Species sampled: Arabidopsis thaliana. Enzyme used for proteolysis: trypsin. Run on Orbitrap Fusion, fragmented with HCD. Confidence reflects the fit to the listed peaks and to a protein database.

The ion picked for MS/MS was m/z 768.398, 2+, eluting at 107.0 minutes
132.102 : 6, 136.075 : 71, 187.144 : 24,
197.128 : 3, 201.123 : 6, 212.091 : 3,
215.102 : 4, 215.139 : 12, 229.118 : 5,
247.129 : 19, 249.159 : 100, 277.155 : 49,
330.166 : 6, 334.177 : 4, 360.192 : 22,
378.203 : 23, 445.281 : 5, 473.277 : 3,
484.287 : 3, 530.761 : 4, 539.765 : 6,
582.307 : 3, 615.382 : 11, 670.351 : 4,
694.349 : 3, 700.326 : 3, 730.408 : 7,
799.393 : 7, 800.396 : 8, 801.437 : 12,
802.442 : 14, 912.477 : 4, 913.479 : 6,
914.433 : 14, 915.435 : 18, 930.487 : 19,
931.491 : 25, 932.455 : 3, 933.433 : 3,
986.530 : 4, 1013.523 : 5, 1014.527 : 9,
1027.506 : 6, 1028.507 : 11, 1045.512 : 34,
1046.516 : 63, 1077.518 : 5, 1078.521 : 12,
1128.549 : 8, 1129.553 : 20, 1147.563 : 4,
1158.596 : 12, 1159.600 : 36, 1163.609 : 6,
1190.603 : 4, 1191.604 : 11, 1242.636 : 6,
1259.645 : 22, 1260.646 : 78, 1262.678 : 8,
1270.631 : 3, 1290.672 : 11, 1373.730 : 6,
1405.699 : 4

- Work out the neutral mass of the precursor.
  The neutral mass is 1534.781 Da, from (m/z − 1.00728) × 2.

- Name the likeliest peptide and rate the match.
  1. YLTLDEADRLVDL	0.99

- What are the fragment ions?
  y1 +L	132.10
y2 +D	247.13
y5 +RLV	615.38
y6 +D	730.41
y8 +EA	930.49
y9 +D	1045.51
y10 +L	1158.60
y11 +T	1259.65
b2 +YL	277.16
b3 +T	378.20
b9	1077.52
b10 +L	1190.60
y2-H2O	229.12
y8-H2O	912.48
y9-H2O	1027.51
b3-H2O	360.19
b4-H2O	473.28
a2	249.16
int(LT-CO)	187.14
int(LT-H2O)	197.13
int(VD)	215.10
int(LT)	215.14
int(TLD)	330.17
int(DRLV)	484.29
imm(Y)	136.08

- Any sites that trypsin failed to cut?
  Count: 1. Location: after R9.